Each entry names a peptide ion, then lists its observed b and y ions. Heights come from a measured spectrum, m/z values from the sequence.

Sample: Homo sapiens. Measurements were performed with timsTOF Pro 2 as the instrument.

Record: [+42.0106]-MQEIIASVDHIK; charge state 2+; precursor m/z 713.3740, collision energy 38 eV
-----
peak 302.1169 I=55 b2
peak 397.2558 I=45 y3
peak 431.1595 I=57 b3
peak 512.2827 I=63 y4
peak 544.2436 I=55 b4
peak 611.3511 I=28 y5
peak 657.3276 I=67 b5
peak 698.3832 I=57 y6
peak 728.3647 I=40 b6
peak 769.4203 I=42 y7
peak 882.5043 I=100 y8
peak 914.4652 I=58 b8
peak 995.5884 I=20 y9
peak 1124.6310 I=51 y10
-----

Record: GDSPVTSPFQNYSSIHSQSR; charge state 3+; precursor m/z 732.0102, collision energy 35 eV
-----
peak 260.0877 I=40 b3
peak 262.1510 I=54 y2
peak 451.2279 I=45 y8++
peak 456.2089 I=44 b5
peak 477.2416 I=23 y4
peak 532.7596 I=53 y9++
peak 614.3005 I=57 y5
peak 644.2886 I=20 b7
peak 653.8104 I=50 y11++
peak 727.3445 I=87 y12++
peak 727.3846 I=37 y6
peak 775.8710 I=100 y13++
peak 814.4166 I=36 y7
peak 819.3870 I=47 y14++
peak 869.9108 I=56 y15++
peak 901.4486 I=42 y8
peak 919.4450 I=43 y16++
peak 967.9714 I=42 y17++
peak 1011.4874 I=33 y18++
peak 1016.4683 I=27 b10
peak 1064.5120 I=31 y9
peak 1178.5549 I=29 y10
-----

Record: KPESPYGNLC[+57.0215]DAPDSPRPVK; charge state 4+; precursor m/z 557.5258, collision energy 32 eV
-----
peak 343.2340 I=55 y3
peak 399.7271 I=73 y7++
peak 442.2296 I=45 b4
peak 448.2534 I=78 y8++
peak 493.7507 I=67 b9++
peak 539.2824 I=66 b5
peak 541.2855 I=86 y10++
peak 596.3879 I=100 y5
peak 621.3008 I=36 y11++
peak 631.2795 I=37 b11++
peak 683.4199 I=53 y6
peak 702.3457 I=54 b6
peak 759.3672 I=32 b7
peak 763.3750 I=68 y14++
peak 798.4468 I=56 y7
peak 873.4101 I=40 b8
peak 895.4996 I=27 y8
peak 966.5367 I=53 y9
peak 986.4942 I=44 b9
peak 1081.5636 I=36 y10
-----

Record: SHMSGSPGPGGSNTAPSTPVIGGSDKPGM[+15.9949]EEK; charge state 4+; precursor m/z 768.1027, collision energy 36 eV
-----
peak 356.1387 I=30 b3
peak 577.2382 I=100 b13++
peak 587.2242 I=60 b6
peak 627.7620 I=83 b14++
peak 632.2979 I=54 y12++
peak 706.3076 I=46 y6
peak 730.3585 I=52 y14++
peak 741.2985 I=30 b8
peak 872.9247 I=57 y17++
peak 908.4433 I=63 y18++
peak 952.3942 I=65 b11
peak 958.9671 I=72 y19++
peak 1015.9886 I=54 y20++
peak 1150.5045 I=64 y11
peak 1325.5538 I=41 b15
peak 1362.6570 I=15 y13
-----